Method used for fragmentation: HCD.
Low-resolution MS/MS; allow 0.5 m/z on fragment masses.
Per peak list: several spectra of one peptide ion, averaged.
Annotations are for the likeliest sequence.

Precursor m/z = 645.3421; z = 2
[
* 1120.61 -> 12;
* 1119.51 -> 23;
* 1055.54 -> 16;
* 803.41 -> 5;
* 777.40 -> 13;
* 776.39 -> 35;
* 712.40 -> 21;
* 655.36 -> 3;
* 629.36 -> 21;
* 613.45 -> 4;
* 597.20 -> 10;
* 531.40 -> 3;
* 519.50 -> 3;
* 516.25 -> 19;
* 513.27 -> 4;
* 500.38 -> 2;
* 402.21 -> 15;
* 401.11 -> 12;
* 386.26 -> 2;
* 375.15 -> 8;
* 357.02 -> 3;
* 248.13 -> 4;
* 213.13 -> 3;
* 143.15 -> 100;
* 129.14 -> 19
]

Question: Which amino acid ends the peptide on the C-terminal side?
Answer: K (lysine).

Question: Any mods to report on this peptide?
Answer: Modified: yes (oxidation on M6).

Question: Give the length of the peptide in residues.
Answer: Residues: 12.

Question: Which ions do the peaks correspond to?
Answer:
y1-H2O	129.14
a2	143.15
b4	401.11
y4	402.21
y5	516.25
y6	629.36
y7	776.39
y7 isotope	777.40
b10-NH3	1055.54
y10	1119.51
y10 isotope	1120.61

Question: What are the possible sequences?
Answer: GIDDIM(+15.99)LNLAAK
Posterior probability: 0.99
Next best: none in contention

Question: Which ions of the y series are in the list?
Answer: y4, y5, y6, y7 and y10.